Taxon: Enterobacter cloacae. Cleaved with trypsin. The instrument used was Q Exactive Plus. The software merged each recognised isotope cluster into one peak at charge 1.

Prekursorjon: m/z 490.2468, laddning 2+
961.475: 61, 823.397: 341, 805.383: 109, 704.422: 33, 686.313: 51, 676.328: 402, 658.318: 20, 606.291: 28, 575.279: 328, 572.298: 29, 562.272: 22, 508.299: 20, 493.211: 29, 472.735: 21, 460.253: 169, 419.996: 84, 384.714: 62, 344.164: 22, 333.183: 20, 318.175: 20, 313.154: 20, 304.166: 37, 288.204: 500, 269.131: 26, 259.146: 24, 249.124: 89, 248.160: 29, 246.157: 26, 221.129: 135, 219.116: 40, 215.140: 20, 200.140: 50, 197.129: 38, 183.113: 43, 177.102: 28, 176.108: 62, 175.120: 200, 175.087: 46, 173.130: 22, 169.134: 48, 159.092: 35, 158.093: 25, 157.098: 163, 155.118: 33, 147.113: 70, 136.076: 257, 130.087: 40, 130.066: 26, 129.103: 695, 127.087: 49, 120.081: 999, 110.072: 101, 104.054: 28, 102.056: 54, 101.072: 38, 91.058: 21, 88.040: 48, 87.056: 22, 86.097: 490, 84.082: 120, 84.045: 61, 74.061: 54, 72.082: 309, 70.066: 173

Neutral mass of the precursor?
The expression (m/z − 1.00728) × 2 evaluates to 978.479 Da.

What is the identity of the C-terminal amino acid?
Arginine, symbol R.

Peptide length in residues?
The peptide is 9 residues long.

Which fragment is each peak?
immonium F at 120.081 | a2 at 129.103 | y2 at 288.204 | immonium L/I at 86.097 | y6 at 676.328 | y7 at 823.397 | y5 at 575.279 | immonium V at 72.082 | y1 at 175.120 | y4 at 460.253 | b2 at 157.098 | int. FT-CO at 221.129 | b8 at 805.383 | int. FT at 249.124 | immonium T at 74.061 | immonium D at 88.040 | b3 at 304.166 | y1-NH3 at 158.093 | y6-H2O at 658.318

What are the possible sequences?
GVFTDGDLR
Estimated confidence: secure, 98%

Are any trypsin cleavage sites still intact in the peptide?
None present.

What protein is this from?
Arabinose 5-phosphate isomerase (DN595_17500, A0AB37VG21), residues 244 to 252 (shared; other genes: 6).

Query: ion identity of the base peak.
Ion: immonium F. m/z: 120.081. Corresponds to the immonium ion of phenylalanine.